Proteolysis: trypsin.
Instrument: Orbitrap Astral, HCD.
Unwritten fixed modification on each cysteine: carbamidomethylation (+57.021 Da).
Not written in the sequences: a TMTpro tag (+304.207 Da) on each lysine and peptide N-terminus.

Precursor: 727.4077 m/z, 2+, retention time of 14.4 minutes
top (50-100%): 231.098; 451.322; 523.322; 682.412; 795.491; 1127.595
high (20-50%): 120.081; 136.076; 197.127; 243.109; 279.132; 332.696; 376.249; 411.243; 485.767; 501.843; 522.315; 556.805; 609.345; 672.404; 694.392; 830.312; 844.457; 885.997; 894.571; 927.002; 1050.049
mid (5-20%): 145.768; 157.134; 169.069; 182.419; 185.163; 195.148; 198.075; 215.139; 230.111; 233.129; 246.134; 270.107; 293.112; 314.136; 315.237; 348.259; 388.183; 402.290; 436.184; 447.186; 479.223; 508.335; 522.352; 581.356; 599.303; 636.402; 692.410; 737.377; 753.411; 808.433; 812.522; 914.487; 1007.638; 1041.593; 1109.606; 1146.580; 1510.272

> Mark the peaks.
231.098: y2, 682.412: b3, 795.491: b4, 136.076: Y immonium, 894.571: b5, 1007.638: b6, 581.356: b2, 314.136: internal TDP

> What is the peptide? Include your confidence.
LYTLVLTDPD (0.98)

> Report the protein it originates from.
Phosphatidylethanolamine-binding protein 1 (PEBP1, P30086), residues 63 to 72.

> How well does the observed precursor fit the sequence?
The deviation from the calculated m/z of 727.4091 is -1.9 ppm.